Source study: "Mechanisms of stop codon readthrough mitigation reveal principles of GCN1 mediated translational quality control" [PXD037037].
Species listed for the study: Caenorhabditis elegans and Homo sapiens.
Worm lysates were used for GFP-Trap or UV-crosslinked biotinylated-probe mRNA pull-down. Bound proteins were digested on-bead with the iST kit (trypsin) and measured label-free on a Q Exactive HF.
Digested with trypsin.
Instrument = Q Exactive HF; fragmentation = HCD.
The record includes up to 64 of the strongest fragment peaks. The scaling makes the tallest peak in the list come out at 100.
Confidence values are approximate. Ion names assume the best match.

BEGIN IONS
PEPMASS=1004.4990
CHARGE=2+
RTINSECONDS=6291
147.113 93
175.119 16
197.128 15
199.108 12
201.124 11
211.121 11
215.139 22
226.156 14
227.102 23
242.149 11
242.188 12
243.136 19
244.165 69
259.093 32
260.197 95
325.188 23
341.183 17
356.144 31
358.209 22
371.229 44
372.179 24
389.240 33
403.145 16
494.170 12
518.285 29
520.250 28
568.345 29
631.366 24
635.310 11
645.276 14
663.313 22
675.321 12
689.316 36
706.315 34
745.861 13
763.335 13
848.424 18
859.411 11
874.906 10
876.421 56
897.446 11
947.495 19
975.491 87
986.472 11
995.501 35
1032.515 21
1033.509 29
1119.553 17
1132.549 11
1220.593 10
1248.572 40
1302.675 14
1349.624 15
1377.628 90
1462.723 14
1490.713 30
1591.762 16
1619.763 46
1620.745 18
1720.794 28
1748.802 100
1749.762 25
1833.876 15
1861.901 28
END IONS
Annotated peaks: 147.113 (y1); 211.121 (b2-NH3); 215.139 (int(EL-CO)); 242.188 (y2-H2O); 243.136 (int(EL)); 259.093 (int(EE)); 260.197 (y2); 371.229 (y3-H2O); 372.179 (int(EEL)); 389.240 (y3); 403.145 (int(GSEE)); 518.285 (y4); 520.250 (b4); 631.366 (y5); 689.316 (b13²⁺); 706.315 (b6); 745.861 (b14²⁺); 763.335 (b7); 848.424 (a8); 874.906 (b16²⁺); 876.421 (b8); 947.495 (a9); 975.491 (b9); 995.501 (parent-H2O²⁺); 1032.515 (b10); 1033.509 (y9); 1119.553 (b11); 1220.593 (a12); 1248.572 (b12); 1302.675 (y12); 1377.628 (b13); 1462.723 (a14); 1490.713 (b14); 1591.762 (a15); 1619.763 (b15); 1720.794 (a16); 1748.802 (b16); 1833.876 (a17); 1861.901 (b17)
Best candidate: ARYEGEGLVGSEELEELK
How sure: almost certain
Formula: C86H138N22O33
Monoisotopic mass: 2006.9797 Da
Matched intensity: 74%
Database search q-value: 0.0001
From protein: Myosin-1 (myo-1, P02567)
Protein positions: 1380-1397
Taxon: Caenorhabditis elegans
Measured neutral mass: 2006.983 Da
Residues the ladder does not order: A1-E4, G5-E6